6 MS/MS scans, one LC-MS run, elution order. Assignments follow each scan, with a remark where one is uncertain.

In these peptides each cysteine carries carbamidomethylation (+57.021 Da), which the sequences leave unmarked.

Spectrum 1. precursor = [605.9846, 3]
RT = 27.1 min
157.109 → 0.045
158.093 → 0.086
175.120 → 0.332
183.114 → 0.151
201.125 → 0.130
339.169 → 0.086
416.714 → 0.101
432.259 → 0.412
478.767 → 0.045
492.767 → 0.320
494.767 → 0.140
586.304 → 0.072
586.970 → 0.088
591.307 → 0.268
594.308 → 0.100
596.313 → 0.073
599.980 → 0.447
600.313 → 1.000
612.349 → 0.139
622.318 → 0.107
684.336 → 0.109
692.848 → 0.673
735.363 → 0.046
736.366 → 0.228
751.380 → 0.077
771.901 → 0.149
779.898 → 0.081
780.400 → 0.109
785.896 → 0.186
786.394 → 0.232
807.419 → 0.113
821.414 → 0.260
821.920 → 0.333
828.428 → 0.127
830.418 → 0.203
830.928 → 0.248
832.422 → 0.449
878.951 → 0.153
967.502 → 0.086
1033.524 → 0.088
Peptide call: RTGPSLSERPTSDSVAR
Estimated confidence: confident
Precursor error: +4.7 ppm
Ion assignments:
157.109 → 0.045 "y1-H2O"
158.093 → 0.086 "b3^2"
175.120 → 0.332 "y1"
183.114 → 0.151 "int. SL-H2O"
201.125 → 0.130 "int. SL"
339.169 → 0.086 "n/a"
416.714 → 0.101 "y8^2"
432.259 → 0.412 "y4"
478.767 → 0.045 "n/a"
492.767 → 0.320 "b9^2"
494.767 → 0.140 "y9^2"
586.304 → 0.072 "n/a"
586.970 → 0.088 "n/a"
591.307 → 0.268 "n/a"
594.308 → 0.100 "n/a"
596.313 → 0.073 "n/a"
599.980 → 0.447 "precursor-H2O^3"
600.313 → 1.000 "precursor-NH3^3"
612.349 → 0.139 "b6"
622.318 → 0.107 "n/a"
684.336 → 0.109 "b13-NH3^2"
692.848 → 0.673 "b13^2"
735.363 → 0.046 "y7"
736.366 → 0.228 "b14^2"
751.380 → 0.077 "y14^2"
771.901 → 0.149 "n/a"
779.898 → 0.081 "y15^2"
780.400 → 0.109 "y15^2 isotope"
785.896 → 0.186 "b15^2"
786.394 → 0.232 "b15^2 isotope"
807.419 → 0.113 "n/a"
821.414 → 0.260 "b16^2"
821.920 → 0.333 "y16-NH3^2"
828.428 → 0.127 "b8"
830.418 → 0.203 "y16^2"
830.928 → 0.248 "n/a"
832.422 → 0.449 "y8"
878.951 → 0.153 "n/a"
967.502 → 0.086 "b9-NH3"
1033.524 → 0.088 "n/a"

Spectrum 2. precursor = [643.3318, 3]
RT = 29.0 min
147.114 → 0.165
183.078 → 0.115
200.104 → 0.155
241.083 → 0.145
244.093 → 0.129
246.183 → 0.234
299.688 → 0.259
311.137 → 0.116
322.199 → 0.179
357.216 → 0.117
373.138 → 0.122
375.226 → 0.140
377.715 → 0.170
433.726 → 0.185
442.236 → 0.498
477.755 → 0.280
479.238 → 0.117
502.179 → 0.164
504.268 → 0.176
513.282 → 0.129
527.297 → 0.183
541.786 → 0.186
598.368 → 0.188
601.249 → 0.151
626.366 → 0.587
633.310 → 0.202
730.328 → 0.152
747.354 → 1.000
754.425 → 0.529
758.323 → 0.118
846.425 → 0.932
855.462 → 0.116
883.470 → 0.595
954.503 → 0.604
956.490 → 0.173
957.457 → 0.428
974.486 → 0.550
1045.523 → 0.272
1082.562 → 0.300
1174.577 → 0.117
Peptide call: LQREVQEAQVNEEEVK
Estimated confidence: confident
Precursor error: +4.6 ppm
Ion assignments:
147.114 → 0.165 "y1"
183.078 → 0.115 "n/a"
200.104 → 0.155 "int. AQ"
241.083 → 0.145 "n/a"
244.093 → 0.129 "int. NE"
246.183 → 0.234 "y2"
299.688 → 0.259 "n/a"
311.137 → 0.116 "n/a"
322.199 → 0.179 "n/a"
357.216 → 0.117 "y3-H2O"
373.138 → 0.122 "int. NEE"
375.226 → 0.140 "y3"
377.715 → 0.170 "b6^2"
433.726 → 0.185 "b7-NH3^2"
442.236 → 0.498 "b7^2"
477.755 → 0.280 "b8^2"
479.238 → 0.117 "y8-NH3^2"
502.179 → 0.164 "int. NEEE"
504.268 → 0.176 "y4"
513.282 → 0.129 "int. QREV"
527.297 → 0.183 "b4"
541.786 → 0.186 "b9^2"
598.368 → 0.188 "a5"
601.249 → 0.151 "n/a"
626.366 → 0.587 "b5"
633.310 → 0.202 "y5"
730.328 → 0.152 "y6-NH3"
747.354 → 1.000 "y6"
754.425 → 0.529 "b6"
758.323 → 0.118 "n/a"
846.425 → 0.932 "y7"
855.462 → 0.116 "n/a"
883.470 → 0.595 "b7"
954.503 → 0.604 "b8"
956.490 → 0.173 "n/a"
957.457 → 0.428 "y8-NH3"
974.486 → 0.550 "y8"
1045.523 → 0.272 "y9"
1082.562 → 0.300 "b9"
1174.577 → 0.117 "y10"

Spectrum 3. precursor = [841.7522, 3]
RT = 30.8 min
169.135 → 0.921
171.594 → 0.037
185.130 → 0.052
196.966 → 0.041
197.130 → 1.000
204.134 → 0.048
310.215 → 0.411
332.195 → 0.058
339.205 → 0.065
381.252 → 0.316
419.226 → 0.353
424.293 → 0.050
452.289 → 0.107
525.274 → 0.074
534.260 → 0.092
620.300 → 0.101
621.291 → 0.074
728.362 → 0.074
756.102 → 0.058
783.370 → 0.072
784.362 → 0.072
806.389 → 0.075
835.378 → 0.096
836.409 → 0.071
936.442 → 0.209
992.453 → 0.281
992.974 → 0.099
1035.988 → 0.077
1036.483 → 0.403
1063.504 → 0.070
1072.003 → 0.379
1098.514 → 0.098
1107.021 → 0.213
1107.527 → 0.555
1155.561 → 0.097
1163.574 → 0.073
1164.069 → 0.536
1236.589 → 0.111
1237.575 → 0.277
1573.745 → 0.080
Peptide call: PVIAAAQNQQQHPENIYSN[Deamidated]SQGK
Estimated confidence: possible
Next best: PVIAAAQ[Deamidated]NQQQHPENIYSNSQGK (unlikely); PVIAAAQNQQQHPEN[Deamidated]IYSNSQGK (unlikely)
Ion assignments (first sequence):
169.135 → 0.921 "a2"
171.594 → 0.037 "n/a"
185.130 → 0.052 "int. IA"
196.966 → 0.041 "n/a"
197.130 → 1.000 "b2"
204.134 → 0.048 "y2"
310.215 → 0.411 "b3"
332.195 → 0.058 "y3"
339.205 → 0.065 "n/a"
381.252 → 0.316 "b4"
419.226 → 0.353 "y4"
424.293 → 0.050 "a5"
452.289 → 0.107 "b5"
525.274 → 0.074 "n/a"
534.260 → 0.092 "y5"
620.300 → 0.101 "n/a"
621.291 → 0.074 "y6"
728.362 → 0.074 "n/a"
756.102 → 0.058 "n/a"
783.370 → 0.072 "n/a"
784.362 → 0.072 "y7"
806.389 → 0.075 "n/a"
835.378 → 0.096 "n/a"
836.409 → 0.071 "n/a"
936.442 → 0.209 "n/a"
992.453 → 0.281 "y17-NH3^2"
992.974 → 0.099 "n/a"
1035.988 → 0.077 "n/a"
1036.483 → 0.403 "y18^2"
1063.504 → 0.070 "y19-NH3^2"
1072.003 → 0.379 "y19^2"
1098.514 → 0.098 "y20-H2O^2"
1107.021 → 0.213 "n/a"
1107.527 → 0.555 "y20^2"
1155.561 → 0.097 "y21-NH3^2"
1163.574 → 0.073 "n/a"
1164.069 → 0.536 "y21^2"
1236.589 → 0.111 "n/a"
1237.575 → 0.277 "y11"
1573.745 → 0.080 "n/a"

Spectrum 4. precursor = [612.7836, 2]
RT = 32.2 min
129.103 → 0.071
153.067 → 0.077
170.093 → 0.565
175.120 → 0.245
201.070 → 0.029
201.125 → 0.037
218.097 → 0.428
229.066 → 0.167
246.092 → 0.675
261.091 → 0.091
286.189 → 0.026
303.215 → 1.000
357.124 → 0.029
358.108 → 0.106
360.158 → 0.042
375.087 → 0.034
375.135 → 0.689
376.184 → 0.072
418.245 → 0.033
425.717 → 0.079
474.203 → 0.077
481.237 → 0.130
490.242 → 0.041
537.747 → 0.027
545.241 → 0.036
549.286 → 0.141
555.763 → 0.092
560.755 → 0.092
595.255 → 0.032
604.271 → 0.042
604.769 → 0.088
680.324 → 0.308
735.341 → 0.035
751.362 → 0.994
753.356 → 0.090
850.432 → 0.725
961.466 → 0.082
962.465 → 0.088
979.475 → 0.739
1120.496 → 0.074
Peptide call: NMEVAMMDKR
Estimated confidence: confident
Precursor error: +5.4 ppm
Ion assignments:
129.103 → 0.071 "n/a"
153.067 → 0.077 "n/a"
170.093 → 0.565 "n/a"
175.120 → 0.245 "y1"
201.070 → 0.029 "n/a"
201.125 → 0.037 "n/a"
218.097 → 0.428 "a2"
229.066 → 0.167 "b2-NH3"
246.092 → 0.675 "b2"
261.091 → 0.091 "int. ME"
286.189 → 0.026 "y2-NH3"
303.215 → 1.000 "y2"
357.124 → 0.029 "b3-H2O"
358.108 → 0.106 "b3-NH3"
360.158 → 0.042 "int. MEV"
375.087 → 0.034 "n/a"
375.135 → 0.689 "b3"
376.184 → 0.072 "y6^2"
418.245 → 0.033 "y3"
425.717 → 0.079 "y7^2"
474.203 → 0.077 "b4"
481.237 → 0.130 "y8-H2O^2"
490.242 → 0.041 "y8^2"
537.747 → 0.027 "n/a"
545.241 → 0.036 "b5"
549.286 → 0.141 "y4"
555.763 → 0.092 "y9^2"
560.755 → 0.092 "n/a"
595.255 → 0.032 "n/a"
604.271 → 0.042 "precursor-NH3^2"
604.769 → 0.088 "n/a"
680.324 → 0.308 "y5"
735.341 → 0.035 "n/a"
751.362 → 0.994 "y6"
753.356 → 0.090 "n/a"
850.432 → 0.725 "y7"
961.466 → 0.082 "y8-H2O"
962.465 → 0.088 "y8-H2O isotope"
979.475 → 0.739 "y8"
1120.496 → 0.074 "n/a"

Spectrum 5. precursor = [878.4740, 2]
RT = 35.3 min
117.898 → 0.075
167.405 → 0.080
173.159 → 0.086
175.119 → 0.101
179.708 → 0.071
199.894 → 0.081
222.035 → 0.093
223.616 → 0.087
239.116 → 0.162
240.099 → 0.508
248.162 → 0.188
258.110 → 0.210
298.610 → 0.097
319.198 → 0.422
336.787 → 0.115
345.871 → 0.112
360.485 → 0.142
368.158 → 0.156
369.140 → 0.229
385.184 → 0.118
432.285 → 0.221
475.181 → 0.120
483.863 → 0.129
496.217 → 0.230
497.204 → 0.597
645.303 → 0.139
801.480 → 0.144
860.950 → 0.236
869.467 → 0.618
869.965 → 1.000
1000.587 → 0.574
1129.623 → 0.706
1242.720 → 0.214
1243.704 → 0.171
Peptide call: QQQQ[Deamidated]IEAQQQLLATK
Estimated confidence: unlikely
Next best: QQ[Deamidated]QQIEAQQQLLATK (unlikely); QQQ[Deamidated]QIEAQQQLLATK (unlikely); Q[Deamidated]QQQIEAQQQLLATK (unlikely)
Ion assignments (first sequence):
117.898 → 0.075 "n/a"
167.405 → 0.080 "n/a"
173.159 → 0.086 "n/a"
175.119 → 0.101 "n/a"
179.708 → 0.071 "n/a"
199.894 → 0.081 "n/a"
222.035 → 0.093 "n/a"
223.616 → 0.087 "n/a"
239.116 → 0.162 "b2-H2O"
240.099 → 0.508 "b2-NH3"
248.162 → 0.188 "y2"
258.110 → 0.210 "int. QQ[Deamidated]"
298.610 → 0.097 "n/a"
319.198 → 0.422 "y3"
336.787 → 0.115 "n/a"
345.871 → 0.112 "n/a"
360.485 → 0.142 "n/a"
368.158 → 0.156 "b3-NH3"
369.140 → 0.229 "n/a"
385.184 → 0.118 "b3"
432.285 → 0.221 "y4"
475.181 → 0.120 "n/a"
483.863 → 0.129 "n/a"
496.217 → 0.230 "b4-H2O"
497.204 → 0.597 "b4-NH3"
645.303 → 0.139 "n/a"
801.480 → 0.144 "y7"
860.950 → 0.236 "n/a"
869.467 → 0.618 "precursor-H2O^2"
869.965 → 1.000 "precursor-NH3^2"
1000.587 → 0.574 "y9"
1129.623 → 0.706 "y10"
1242.720 → 0.214 "y11"
1243.704 → 0.171 "n/a"

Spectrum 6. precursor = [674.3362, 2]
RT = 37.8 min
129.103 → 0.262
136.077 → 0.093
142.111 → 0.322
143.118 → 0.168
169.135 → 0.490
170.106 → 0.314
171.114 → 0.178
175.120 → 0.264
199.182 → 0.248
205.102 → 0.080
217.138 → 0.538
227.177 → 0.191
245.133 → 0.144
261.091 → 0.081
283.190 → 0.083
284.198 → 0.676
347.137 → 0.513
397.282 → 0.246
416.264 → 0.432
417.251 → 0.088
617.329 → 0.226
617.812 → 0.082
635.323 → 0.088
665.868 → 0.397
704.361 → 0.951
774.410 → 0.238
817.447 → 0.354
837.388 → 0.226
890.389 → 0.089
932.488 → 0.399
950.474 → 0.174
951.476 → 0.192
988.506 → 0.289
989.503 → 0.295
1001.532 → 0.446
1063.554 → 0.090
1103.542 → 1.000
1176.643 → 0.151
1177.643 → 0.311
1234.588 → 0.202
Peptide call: IMN[Deamidated]GNLSAEIER
Estimated confidence: possible
Next best: IMNGN[Deamidated]LSAEIER (possible)
Ion assignments (first sequence):
129.103 → 0.262 "n/a"
136.077 → 0.093 "n/a"
142.111 → 0.322 "n/a"
143.118 → 0.168 "n/a"
169.135 → 0.490 "n/a"
170.106 → 0.314 "n/a"
171.114 → 0.178 "n/a"
175.120 → 0.264 "y1"
199.182 → 0.248 "n/a"
205.102 → 0.080 "n/a"
217.138 → 0.538 "a2"
227.177 → 0.191 "n/a"
245.133 → 0.144 "b2"
261.091 → 0.081 "n/a"
283.190 → 0.083 "n/a"
284.198 → 0.676 "n/a"
347.137 → 0.513 "n/a"
397.282 → 0.246 "n/a"
416.264 → 0.432 "n/a"
417.251 → 0.088 "y3"
617.329 → 0.226 "y5"
617.812 → 0.082 "n/a"
635.323 → 0.088 "n/a"
665.868 → 0.397 "n/a"
704.361 → 0.951 "y6"
774.410 → 0.238 "n/a"
817.447 → 0.354 "y7"
837.388 → 0.226 "n/a"
890.389 → 0.089 "n/a"
932.488 → 0.399 "n/a"
950.474 → 0.174 "n/a"
951.476 → 0.192 "n/a"
988.506 → 0.289 "y9"
989.503 → 0.295 "y9 isotope"
1001.532 → 0.446 "n/a"
1063.554 → 0.090 "n/a"
1103.542 → 1.000 "y10"
1176.643 → 0.151 "n/a"
1177.643 → 0.311 "n/a"
1234.588 → 0.202 "y11"

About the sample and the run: Species sampled: Homo sapiens. Proteins were subjected to digestion with trypsin. Fragmentation: HCD.